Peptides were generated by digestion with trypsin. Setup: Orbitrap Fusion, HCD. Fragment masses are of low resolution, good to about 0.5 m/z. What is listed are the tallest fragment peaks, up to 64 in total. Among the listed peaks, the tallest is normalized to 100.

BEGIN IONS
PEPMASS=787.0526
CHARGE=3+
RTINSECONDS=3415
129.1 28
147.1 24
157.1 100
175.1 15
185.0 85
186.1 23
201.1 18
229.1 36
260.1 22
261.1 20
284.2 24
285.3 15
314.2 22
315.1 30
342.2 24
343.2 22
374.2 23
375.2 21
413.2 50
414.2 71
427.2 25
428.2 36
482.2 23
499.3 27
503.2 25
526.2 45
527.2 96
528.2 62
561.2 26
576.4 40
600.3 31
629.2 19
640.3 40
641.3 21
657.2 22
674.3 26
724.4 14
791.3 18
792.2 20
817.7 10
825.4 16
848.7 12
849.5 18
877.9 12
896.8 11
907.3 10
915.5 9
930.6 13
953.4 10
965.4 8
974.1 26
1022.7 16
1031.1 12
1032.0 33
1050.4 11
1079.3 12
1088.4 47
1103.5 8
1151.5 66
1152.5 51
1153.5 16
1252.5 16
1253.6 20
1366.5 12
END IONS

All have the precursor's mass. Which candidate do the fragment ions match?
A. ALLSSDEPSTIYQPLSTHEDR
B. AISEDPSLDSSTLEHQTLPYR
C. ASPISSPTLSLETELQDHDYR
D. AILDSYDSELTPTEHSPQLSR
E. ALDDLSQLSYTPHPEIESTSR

Answer: D
A count of matched b and y ions gives 5 for A, 5 for B, 2 for C, 17 for D and 7 for E.

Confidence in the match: high
Interpreted peaks: a2 or y1-H2O 157.1 | y1 175.1 | b2 185.0 | y3 375.2 | b4 413.2 | b5-H2O 482.2 | y4 503.2 | y10++ 576.4 | y5 600.3 | y12-H2O++ 674.3 | y14++ 791.3 | y15++ 848.7 | y16++ 930.6 | y8 953.4 | y17++ 974.1 | y19++ 1088.4 | y10 1151.5 | y10 isotope 1152.5 | y11 1252.5